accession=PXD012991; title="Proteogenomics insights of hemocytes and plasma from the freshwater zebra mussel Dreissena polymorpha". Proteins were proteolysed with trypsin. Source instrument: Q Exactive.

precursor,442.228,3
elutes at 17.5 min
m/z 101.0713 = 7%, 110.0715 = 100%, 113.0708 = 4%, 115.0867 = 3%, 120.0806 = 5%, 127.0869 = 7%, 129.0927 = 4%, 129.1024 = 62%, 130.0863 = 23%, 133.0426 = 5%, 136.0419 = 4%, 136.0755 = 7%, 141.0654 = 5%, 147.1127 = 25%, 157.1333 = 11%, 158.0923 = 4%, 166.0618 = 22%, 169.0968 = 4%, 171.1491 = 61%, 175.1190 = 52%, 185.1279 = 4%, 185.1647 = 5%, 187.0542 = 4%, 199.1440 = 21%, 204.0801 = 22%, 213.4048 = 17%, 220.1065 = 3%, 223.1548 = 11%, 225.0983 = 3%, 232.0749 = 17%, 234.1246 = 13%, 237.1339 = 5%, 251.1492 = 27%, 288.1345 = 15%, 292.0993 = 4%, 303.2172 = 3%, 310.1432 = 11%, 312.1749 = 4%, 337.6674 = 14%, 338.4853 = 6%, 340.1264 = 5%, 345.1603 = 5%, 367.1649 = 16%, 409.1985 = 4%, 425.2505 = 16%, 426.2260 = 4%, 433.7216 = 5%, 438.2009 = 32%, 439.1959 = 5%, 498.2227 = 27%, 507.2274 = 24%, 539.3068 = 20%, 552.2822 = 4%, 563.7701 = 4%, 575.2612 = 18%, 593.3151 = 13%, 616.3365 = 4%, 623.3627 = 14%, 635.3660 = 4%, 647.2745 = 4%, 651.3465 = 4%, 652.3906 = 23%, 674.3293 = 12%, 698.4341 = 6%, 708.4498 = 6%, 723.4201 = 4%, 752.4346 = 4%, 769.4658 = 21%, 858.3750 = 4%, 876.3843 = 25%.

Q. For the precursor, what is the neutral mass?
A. 1323.662 Da, which is the difference m/z − 1.00728 multiplied by 3.

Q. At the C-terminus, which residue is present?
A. Lysine, K.

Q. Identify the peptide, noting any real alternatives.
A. VVLHSDVHAGM[+31.9898]K
Certainty: 0.90

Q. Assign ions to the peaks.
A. y(1) = 147.1127, y(2) = 310.1432, y(3) = 367.1649, y(4) = 438.2009, y(5) = 575.2612, y(5)^2+ = 288.1345, y(6) = 674.3293, y(6)^2+ = 337.6674, y(8) = 876.3843, y(9)^2+ = 507.2274, y(9)^3+ = 338.4853, y(10)^2+ = 563.7701, b(2) = 199.1440, b(6) = 651.3465, y(1)-H2O = 129.1024, y(1)-NH3 = 130.0863, y(8)-H2O = 858.3750, y(9)-H2O^2+ = 498.2227, a(2) = 171.1491, internal-LH-CO = 223.1548, internal-HS = 225.0983, internal-VH = 237.1339, internal-LH = 251.1492, internal-HSD = 340.1264, internal-HSDV = 439.1959, immonium H = 110.0715